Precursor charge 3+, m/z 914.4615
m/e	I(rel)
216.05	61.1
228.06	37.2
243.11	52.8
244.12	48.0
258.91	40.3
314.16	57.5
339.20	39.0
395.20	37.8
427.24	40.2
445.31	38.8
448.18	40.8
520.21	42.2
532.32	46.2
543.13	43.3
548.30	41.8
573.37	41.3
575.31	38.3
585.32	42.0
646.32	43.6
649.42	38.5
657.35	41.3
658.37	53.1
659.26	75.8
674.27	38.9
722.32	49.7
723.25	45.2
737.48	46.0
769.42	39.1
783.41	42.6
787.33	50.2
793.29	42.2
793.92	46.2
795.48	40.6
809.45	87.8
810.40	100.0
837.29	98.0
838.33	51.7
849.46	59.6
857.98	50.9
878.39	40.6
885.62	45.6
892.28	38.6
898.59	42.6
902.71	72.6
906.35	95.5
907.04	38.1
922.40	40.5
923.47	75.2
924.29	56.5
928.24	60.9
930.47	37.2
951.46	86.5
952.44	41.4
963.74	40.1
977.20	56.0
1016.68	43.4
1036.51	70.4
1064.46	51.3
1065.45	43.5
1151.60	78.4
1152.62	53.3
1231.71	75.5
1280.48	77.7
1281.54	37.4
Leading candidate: GREDESYNISEVMSKEEILSVAKK
Probability: 0.90
Modifications: none | Calculated monoisotopic mass: 2740.3589 Da | Mass error: +1.4 ppm | Bonds covered: 10 of 23 | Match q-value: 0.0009 | From protein: Lymphoid-specific helicase (HELLS, Q9NRZ9) | Location: 130-153 | Precursor neutral mass: 2740.363 Da | Order not fixed by the main ion series: G1-S6, S10-E11, V12-M13, S14-K15, E17-L19, V21-K24
Assignments: 445.31 (y4); 532.32 (y5); 674.27 (b6); 837.29 (b7); 838.33 (b7 iso1); 928.24 (b16++); 951.46 (b8); 952.44 (b8 iso1); 1016.68 (y9); 1064.46 (b9); 1065.45 (b9 iso1); 1231.71 (y11); 1280.48 (b11); 1281.54 (b11 iso1)

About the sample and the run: Sample organism: Homo sapiens. Recorded for this sample: strain: HEK293A; material: cells; genotype: co-transfected NTD-RRP1B and CTD-PP1g split TurboID; treatment: biotin labeling; time: 4 h biotin labeling; extract: streptavidin affinity purification, on-bead digestion. The digesting enzyme was trypsin. Mass spectrometer: LTQ Orbitrap. Fragmentation method: HCD. Fragment tolerance: 0.5 m/z.